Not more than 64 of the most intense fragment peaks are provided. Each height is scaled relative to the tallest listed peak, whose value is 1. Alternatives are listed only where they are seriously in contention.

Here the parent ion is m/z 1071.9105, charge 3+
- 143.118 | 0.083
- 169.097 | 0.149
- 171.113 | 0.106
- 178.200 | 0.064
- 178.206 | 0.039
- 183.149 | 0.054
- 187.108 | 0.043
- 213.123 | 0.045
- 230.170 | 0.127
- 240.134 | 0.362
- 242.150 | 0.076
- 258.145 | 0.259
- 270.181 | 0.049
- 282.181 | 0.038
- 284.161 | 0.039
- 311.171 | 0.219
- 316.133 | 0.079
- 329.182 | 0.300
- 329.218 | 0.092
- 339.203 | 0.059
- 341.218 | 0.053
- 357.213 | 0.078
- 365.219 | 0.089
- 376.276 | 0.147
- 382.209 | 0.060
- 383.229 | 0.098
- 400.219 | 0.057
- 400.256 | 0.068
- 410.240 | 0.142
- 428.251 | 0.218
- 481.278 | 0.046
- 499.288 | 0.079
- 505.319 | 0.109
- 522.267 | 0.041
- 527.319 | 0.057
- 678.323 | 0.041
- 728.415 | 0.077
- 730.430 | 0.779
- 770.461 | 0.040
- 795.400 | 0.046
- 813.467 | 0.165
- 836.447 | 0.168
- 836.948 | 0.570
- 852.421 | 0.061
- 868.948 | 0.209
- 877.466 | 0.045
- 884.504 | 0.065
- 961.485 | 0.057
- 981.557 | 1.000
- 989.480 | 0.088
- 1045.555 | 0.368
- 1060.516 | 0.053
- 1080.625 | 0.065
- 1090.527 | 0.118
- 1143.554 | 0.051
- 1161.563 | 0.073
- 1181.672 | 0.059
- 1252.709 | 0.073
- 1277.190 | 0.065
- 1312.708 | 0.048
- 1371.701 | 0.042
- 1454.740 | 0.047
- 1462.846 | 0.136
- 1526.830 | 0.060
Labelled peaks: 376.276 -> y1 +K[TMT6plex]; 505.319 -> y2 +E; 730.430 -> y4 +PQ; 877.466 -> y5 +M[Oxidation]; 1045.555 -> y7 +PA; 187.108 -> b2 +VS; 258.145 -> b3 +A; 357.213 -> b4 +V; 428.251 -> b5 +A; 527.319 -> b6 +V; 813.467 -> y5-CH4SO; 884.504 -> y6-CH4SO; 981.557 -> y7-CH4SO; 1080.625 -> y8-CH4SO; 1181.672 -> y9-CH4SO; 1252.709 -> y10-CH4SO; 1462.846 -> y12-CH4SO; 169.097 -> b2-H2O; 240.134 -> b3-H2O; 339.203 -> b4-H2O; 410.240 -> b5-H2O; 329.218 -> a4; 400.256 -> a5; 242.150 -> int. AVA; 270.181 -> int. VAV; 282.181 -> int. PIA; 316.133 -> int. PAM[Oxidation]; 329.182 -> int. SAVA; 341.218 -> int. AVAV; 383.229 -> int. TPIA; 522.267 -> int. PTSVH; 230.170 -> cleaved tag
Candidate sequences: {"VSAVAVAPTSVHSSVGHTPIATVPAM[Oxidation]PQEK[TMT6plex]": "90%"}
Modifications: oxidation on M26 and a TMT 6/10/11-plex tag on K30; Formula: C138[13C]4H234N37[15N]O44S; Monoisotopic mass: 3212.7066 Da; Precursor error: +0.9 ppm; Bonds covered: 10 of 29; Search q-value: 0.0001; Source protein: Ribosome-binding protein 1 (Rrbp1, Q99PL5); Location: 102-131; Order not fixed by the main ion series: V1-S2, A7-V23, P24-A25, P27-Q28

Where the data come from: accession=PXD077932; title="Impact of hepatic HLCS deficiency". The sample derives from Mus musculus. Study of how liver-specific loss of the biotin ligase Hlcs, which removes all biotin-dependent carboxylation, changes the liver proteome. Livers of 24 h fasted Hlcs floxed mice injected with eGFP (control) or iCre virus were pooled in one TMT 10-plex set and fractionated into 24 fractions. Sample details: run type: fraction series; material: liver; genotype: Hlcs floxed; time: 24 h fasted; tmt mix: eGFP-injected control and iCre-injected Hlcs liver knockout; fraction: 15. Digestion: trypsin. The instrument was Orbitrap Fusion Lumos, and the fragmentation method was HCD.